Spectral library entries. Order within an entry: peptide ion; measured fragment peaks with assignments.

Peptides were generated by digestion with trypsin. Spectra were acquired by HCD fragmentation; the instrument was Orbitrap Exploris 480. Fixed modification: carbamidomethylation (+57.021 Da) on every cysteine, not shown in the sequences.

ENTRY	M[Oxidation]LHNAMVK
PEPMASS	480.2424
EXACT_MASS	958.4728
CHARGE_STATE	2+
104.052/151 = immonium M,
110.071/657 = immonium H,
129.102/999 = y1-H2O+,
130.086/503 = y1-NH3+,
147.113/926 = y1+,
169.133/161,
173.092/216,
175.119/280,
185.128/259,
229.670/124,
233.132/383 = a2+,
246.181/312 = y2+,
272.173/163,
275.314/131,
323.146/134 = int(HNA),
330.716/138,
338.176/144,
384.787/131,
387.713/182,
410.236/164,
416.222/284,
416.716/261,
439.246/168,
439.731/227,
448.243/378 = p-CH4SO++,
448.710/669,
468.294/655,
471.244/307 = p-H2O++,
471.731/166 = p-NH3++,
486.422/125,
529.271/156,
538.285/205,
562.306/305 = y5+,
583.264/283 = b5+,
674.352/181,
699.362/546 = y6+,
714.306/548 = b6+,
715.331/209,
718.015/136,
774.435/154,
813.387/195,
829.268/143
Est. probability: 0.99

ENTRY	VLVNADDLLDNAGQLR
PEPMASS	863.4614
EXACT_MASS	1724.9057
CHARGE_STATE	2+
120.081/176,
158.092/52 = y1-NH3+,
173.128/89,
175.118/125 = y1+,
185.165/503 = a2+,
186.087/80 = int(NA),
201.123/163,
213.159/999 = b2+,
214.118/146 = int(VN),
233.164/75,
261.159/45,
267.205/46,
285.155/110 = int(VNA),
286.136/42,
288.202/99 = y2+,
312.228/159 = b3+,
327.203/58 = int(LVN),
348.190/200,
398.236/115 = int(LVNA),
400.181/52 = int(VNAD),
416.140/72 = int(NADD),
416.258/49 = y3+,
426.275/70,
462.281/43,
473.283/216 = y4+,
480.281/57 = b5-NH3+,
497.309/80 = b5+,
515.205/43,
529.217/53,
544.320/128 = y5+,
611.261/42,
628.290/74,
658.363/322 = y6+,
710.333/44 = b7-NH3+,
727.359/71 = b7+,
741.380/52,
757.376/48 = y14++,
762.366/43,
773.389/653 = y7+,
832.437/47,
833.423/41,
840.444/41 = b8+,
854.445/42 = p-H2O++,
886.472/636 = y8+,
999.557/300 = y9+,
1041.580/51,
1042.576/97,
1098.590/81,
1099.598/177,
1100.602/218,
1114.584/336 = y10+,
1212.581/43 = y11-NH3+,
1229.611/674 = y11+,
1261.670/42,
1262.665/121,
1263.666/181,
1294.604/52,
1300.646/416 = y12+,
1397.672/83 = y13-NH3+,
1414.692/669 = y13+,
1425.659/43,
1496.732/55 = y14-NH3+,
1513.757/264 = y14+,
1524.754/68
Est. probability: 0.99

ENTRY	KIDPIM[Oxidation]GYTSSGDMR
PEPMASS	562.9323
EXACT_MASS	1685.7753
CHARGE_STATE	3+
101.071/144,
129.102/804,
136.076/769 = immonium Y,
143.118/137,
147.113/124,
171.113/289,
175.119/302 = y1+,
184.107/110,
185.091/139,
201.123/176,
202.119/106,
212.103/303,
214.118/180,
218.150/408,
230.113/235,
233.131/94,
262.150/226,
306.159/255 = y2+,
308.160/143,
315.168/102,
325.188/150,
331.233/95,
357.214/101 = b3+,
360.193/131,
382.208/159,
391.192/116,
406.238/135,
431.231/95,
447.756/132,
477.276/194,
478.210/119 = y4+,
499.218/95,
502.264/94,
505.784/224,
510.230/132,
544.771/111,
545.269/209,
553.306/157,
553.777/947,
554.265/926,
565.235/137 = y5+,
567.357/241 = b5+,
601.330/101,
623.315/140,
652.268/270 = y6+,
660.384/102,
669.283/999,
714.409/106,
736.376/131,
747.426/134,
753.329/263 = y7+,
753.455/105,
771.407/179 = b7+,
782.367/844,
793.420/301,
811.469/489,
840.455/597,
864.419/98,
895.451/596,
906.502/339,
953.538/107,
973.400/98 = y9+,
996.497/137,
1010.561/265
Est. probability: 0.99

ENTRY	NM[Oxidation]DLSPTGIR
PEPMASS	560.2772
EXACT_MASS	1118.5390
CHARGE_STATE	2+
101.071/79,
102.055/93,
104.052/69 = immonium M,
110.071/258,
115.086/84,
120.081/281,
129.102/338,
130.086/96,
131.081/123,
136.075/151,
143.081/82,
143.117/121,
147.113/275,
157.134/146,
159.076/113,
161.091/102,
170.092/225,
171.076/118,
171.112/70,
173.128/844,
175.119/390 = y1+,
181.060/329,
182.066/96,
185.128/119,
185.165/176,
187.107/90,
187.144/326,
189.086/97,
198.088/140 = b2-CH4SO+,
201.123/284,
207.113/151,
215.140/137,
245.057/117 = b2-NH3+,
262.085/375 = b2+,
296.085/73,
343.059/132,
360.084/95 = b3-NH3+,
377.112/298 = b3+,
446.271/85 = y4+,
490.216/114,
491.273/95,
528.270/95,
543.327/958 = y5+,
562.279/86,
603.310/168,
604.371/69,
630.355/999 = y6+,
643.797/84,
679.366/101,
716.384/78,
743.441/524 = y7+,
778.430/100,
790.386/151,
830.439/150,
849.421/79,
858.467/949 = y8+,
901.412/82,
906.448/73,
907.458/140,
919.436/336,
931.511/119,
934.437/118,
1005.467/120,
1015.476/107
Est. probability: 0.99